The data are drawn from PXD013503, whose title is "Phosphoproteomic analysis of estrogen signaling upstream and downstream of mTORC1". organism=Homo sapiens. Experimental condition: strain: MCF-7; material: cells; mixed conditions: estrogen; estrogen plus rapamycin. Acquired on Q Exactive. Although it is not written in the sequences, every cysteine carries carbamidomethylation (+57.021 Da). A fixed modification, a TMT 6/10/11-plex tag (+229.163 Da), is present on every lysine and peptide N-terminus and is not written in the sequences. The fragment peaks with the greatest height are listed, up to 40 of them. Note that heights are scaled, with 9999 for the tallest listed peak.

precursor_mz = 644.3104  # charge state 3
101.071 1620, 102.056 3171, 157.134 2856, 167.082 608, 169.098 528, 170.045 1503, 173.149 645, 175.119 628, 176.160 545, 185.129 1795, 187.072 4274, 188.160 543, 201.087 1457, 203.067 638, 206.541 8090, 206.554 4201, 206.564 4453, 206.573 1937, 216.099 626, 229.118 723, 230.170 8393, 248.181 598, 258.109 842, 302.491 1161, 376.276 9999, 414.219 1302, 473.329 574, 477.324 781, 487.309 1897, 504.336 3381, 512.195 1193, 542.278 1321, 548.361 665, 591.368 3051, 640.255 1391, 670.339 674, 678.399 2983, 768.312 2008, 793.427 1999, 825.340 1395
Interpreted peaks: 376.276 y(1) +K, 504.336 y(2) +Q, 591.368 y(3) +S, 678.399 y(4) +S, 793.427 y(5) +D, 512.195 b(2) +S[+79.9663]D, 640.255 b(3) +Q, 768.312 b(4) +Q, 825.340 b(5) +G, 487.309 y(2)-NH3, 414.219 b(2)-H3PO4, 542.278 b(3)-H3PO4, 670.339 b(4)-H3PO4, 258.109 internal GEA, 101.071 imm. Q, 102.056 imm. E, 230.170 whole tag
Best match: S[+79.9663]DQQGEALDSSQK (99%)
PTMs: phosphorylation on S1 | Formula: C70[13C]8H130N19[15N]2O33P | Matched intensity: 54% | Source protein: Leucine-rich repeat flightless-interacting protein 1 (LRRFIP1, Q32MZ4) | Taxon: Homo sapiens